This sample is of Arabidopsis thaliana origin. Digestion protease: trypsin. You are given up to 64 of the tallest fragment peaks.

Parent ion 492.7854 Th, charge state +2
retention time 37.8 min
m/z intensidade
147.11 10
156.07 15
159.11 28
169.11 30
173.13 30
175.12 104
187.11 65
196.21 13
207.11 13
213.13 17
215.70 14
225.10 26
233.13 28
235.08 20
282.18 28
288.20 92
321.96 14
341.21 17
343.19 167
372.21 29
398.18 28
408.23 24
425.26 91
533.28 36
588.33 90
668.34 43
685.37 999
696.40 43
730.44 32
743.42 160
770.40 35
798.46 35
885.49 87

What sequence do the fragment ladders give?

Precursor m/z = 492.7854, charge = 2+, neutral mass = 983.556 Da.

y series (read from the C-terminus; start 19.018, water plus a proton):
y1 175.12: +156.10 = R
y2 288.20: +113.08 = L/I
y3 425.26: +137.06 = H
y4 588.33: +163.07 = Y
y5 685.37: +97.04 = P
y6 798.46: +113.09 = L/I
y7 885.49: +87.03 = S
Final y -> MH+: 99.07 = V

The peptide that matches is VSIPYHLR, with a calculated mass of 983.555 Da. Note that the steps do not separate L from I.

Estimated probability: 99%
Peak identities:
mz,ion
159.11,a2
175.12,y1
187.11,b2
282.18,b3-18
288.20,y2
343.19,y5^2
398.18,int. PYH
408.23,y3-17
425.26,y3
588.33,y4
668.34,y5-17
685.37,y5
798.46,y6
885.49,y7